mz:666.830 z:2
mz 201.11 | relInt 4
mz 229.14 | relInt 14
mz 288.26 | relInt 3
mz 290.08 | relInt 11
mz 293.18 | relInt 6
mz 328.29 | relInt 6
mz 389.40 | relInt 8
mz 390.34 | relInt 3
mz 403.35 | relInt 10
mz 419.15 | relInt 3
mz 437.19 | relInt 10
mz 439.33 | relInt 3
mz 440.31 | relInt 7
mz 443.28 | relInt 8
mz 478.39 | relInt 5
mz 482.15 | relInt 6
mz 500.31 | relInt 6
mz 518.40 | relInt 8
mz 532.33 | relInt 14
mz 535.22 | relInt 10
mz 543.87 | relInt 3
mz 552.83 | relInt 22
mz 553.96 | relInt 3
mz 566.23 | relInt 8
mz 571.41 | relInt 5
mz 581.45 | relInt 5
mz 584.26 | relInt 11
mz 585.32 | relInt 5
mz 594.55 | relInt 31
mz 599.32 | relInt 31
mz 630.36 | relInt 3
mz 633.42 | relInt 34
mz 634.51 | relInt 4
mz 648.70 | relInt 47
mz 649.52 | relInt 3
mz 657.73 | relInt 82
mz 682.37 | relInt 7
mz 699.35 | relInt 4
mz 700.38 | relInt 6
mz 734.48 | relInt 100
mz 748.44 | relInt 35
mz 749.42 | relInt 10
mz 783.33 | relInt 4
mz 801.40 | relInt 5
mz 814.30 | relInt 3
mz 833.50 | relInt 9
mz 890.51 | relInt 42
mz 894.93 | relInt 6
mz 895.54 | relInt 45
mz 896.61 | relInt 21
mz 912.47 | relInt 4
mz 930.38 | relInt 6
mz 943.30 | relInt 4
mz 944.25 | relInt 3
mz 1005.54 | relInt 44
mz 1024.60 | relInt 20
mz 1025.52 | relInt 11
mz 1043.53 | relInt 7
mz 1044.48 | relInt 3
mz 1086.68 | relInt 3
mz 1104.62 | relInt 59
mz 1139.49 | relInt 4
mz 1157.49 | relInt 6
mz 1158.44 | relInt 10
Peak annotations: 290.08 [y2]; 403.35 [y3]; 532.33 [y4]; 633.42 [y5]; 734.48 [y6]; 833.50 [y7]; 890.51 [y8]; 1005.54 [y9]; 1104.62 [y10]; 552.83 [y10(2+)]; 229.14 [b2]; 328.29 [b3]; 443.28 [b4]; 500.31 [b5]; 599.32 [b6]; 700.38 [b7]; 801.40 [b8]; 930.38 [b9]; 1043.53 [b10]; 1086.68 [y10-18]; 581.45 [b6-18]; 682.37 [b7-18]; 912.47 [b9-18]; 201.11 [a2]; 657.73 [prec-18(2+)]; 634.51 [y5+i]; 1044.48 [b10+i]
Best candidate: VEVDGVTTELDR (fairly confident)
Modifications: none | Formula: C55H93N15O23 | Cleavages seen: 9 of 11 | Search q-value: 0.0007 | Residues whose order the peaks leave open: V1-E2, D11-R12

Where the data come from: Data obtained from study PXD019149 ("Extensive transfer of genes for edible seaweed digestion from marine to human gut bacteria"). Organism(s): Bacteroides thetaiotaomicron. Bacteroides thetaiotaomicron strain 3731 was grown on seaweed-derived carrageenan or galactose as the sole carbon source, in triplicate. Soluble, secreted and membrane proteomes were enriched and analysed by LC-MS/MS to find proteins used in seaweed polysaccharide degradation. Cells harvested in mid-exponential phase; soluble proteome by sonication, then SDS-PAGE with 10 gel slices and trypsin digestion; nano-UPLC C18 reversed-phase on LTQ-Orbitrap. The sample: strain: 3731. Digestion protease: trypsin. Acquisition details: instrument LTQ Orbitrap Classic, fragmentation CID. Low-resolution MS/MS; allow 0.5 m/z on fragment masses.